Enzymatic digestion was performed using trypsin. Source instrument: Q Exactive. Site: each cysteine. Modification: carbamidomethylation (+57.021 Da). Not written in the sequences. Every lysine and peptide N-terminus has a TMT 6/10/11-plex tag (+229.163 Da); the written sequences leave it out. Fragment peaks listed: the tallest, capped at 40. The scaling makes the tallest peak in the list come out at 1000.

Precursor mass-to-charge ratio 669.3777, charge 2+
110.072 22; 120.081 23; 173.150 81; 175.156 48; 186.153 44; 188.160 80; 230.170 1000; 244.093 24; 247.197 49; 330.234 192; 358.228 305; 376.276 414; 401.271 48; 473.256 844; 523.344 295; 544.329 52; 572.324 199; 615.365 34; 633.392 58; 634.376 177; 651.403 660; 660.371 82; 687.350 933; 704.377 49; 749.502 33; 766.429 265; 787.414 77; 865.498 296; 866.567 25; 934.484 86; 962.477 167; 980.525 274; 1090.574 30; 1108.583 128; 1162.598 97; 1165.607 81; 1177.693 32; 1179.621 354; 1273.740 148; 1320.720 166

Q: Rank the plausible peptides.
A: QDVDQFK
Assignment confidence: very high
Other contenders: nothing close

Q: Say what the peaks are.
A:
376.276,y1
523.344,y2
651.403,y3
766.429,y4
865.498,y5
980.525,y6
358.228,b1
473.256,b2
572.324,b3
687.350,b4
962.477,b6
633.392,y3-H2O
634.376,y3-NH3
330.234,a1
544.329,a3
934.484,a6
660.371,parent-H2O^2+
244.093,DQ internal
120.081,imm F
230.170,cleaved tag

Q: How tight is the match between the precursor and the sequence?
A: Calculated m/z 669.3769 implies an error of +1.2 ppm.

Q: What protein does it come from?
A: Lipoprotein (E1948_05250, A0AAE8TK88), residues 202 to 208 (not unique: other genes encoding it, 8).

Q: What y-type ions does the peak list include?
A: y1, y2, y3, y4, y5 and y6.

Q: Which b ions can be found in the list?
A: b1, b2, b3, b4 and b6.